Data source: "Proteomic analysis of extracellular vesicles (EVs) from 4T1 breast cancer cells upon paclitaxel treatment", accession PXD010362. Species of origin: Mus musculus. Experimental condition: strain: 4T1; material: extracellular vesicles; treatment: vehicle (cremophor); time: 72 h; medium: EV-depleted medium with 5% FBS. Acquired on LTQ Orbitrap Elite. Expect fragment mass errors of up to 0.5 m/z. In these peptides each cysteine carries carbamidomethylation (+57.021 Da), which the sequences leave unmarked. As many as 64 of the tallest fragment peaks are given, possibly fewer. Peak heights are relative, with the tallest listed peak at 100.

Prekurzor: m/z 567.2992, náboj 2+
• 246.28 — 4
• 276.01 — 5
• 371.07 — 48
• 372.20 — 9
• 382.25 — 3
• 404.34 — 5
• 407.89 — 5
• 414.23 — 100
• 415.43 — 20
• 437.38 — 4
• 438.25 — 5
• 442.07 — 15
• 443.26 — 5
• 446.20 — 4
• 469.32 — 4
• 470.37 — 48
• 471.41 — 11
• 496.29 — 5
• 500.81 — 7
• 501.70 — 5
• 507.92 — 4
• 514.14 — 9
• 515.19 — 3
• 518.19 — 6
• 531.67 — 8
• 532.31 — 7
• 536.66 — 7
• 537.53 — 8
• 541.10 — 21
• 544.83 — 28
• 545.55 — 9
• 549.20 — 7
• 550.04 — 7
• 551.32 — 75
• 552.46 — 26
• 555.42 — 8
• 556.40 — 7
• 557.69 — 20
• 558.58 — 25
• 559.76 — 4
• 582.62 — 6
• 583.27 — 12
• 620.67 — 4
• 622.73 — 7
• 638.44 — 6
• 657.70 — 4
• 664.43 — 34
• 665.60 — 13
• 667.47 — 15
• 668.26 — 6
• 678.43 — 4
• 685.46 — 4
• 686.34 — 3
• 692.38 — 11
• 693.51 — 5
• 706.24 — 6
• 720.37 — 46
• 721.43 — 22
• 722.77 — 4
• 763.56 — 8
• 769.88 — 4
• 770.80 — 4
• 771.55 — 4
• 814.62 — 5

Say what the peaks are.
246.28 -> y2 | 414.23 -> y4 | 551.32 -> y5 | 664.43 -> y6 | 763.56 -> y7 | 371.07 -> b3 | 470.37 -> b4 | 583.27 -> b5 | 720.37 -> b6 | 692.38 -> a6 | 558.58 -> precursor-H2O++ | 372.20 -> b3 13C | 471.41 -> b4 13C | 552.46 -> y5 13C | 665.60 -> y6 13C | 721.43 -> b6 13C

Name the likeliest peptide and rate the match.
{"(-nh3)-QMQVLHPAAR": "99%"}

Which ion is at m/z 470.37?
At m/z 470.37: b4, corresponding to the first 4 residues (QMQV), charge 1+.

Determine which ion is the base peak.
For m/z 414.23, the assignment is y4: the last 4 residues (PAAR), charge 1+.

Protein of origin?
T-complex protein 1 subunit delta (Cct4, P80315), residues 80 to 89.